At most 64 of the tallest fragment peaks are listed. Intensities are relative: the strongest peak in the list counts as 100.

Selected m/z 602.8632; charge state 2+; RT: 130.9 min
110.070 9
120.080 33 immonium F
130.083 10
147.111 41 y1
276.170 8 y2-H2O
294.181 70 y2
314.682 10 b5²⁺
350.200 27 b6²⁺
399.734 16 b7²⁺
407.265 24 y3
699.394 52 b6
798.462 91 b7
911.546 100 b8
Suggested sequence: RFNPLAVLFK
How sure: 99%
Runners-up: none found
PTMs: none
Chemical formula: C59H93N15O12
Theoretical neutral mass: 1203.7128 Da
Error: -0.8 ppm
Matched intensity: 96%

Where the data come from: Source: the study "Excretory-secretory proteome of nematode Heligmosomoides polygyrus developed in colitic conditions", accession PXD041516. Organism of origin: Heligmosomoides polygyrus bakeri. Sample details: material: excretory-secretory products; time: L4 stage (6 days post infection). Proteolytic enzyme: trypsin. Which instrument? LTQ Orbitrap Elite.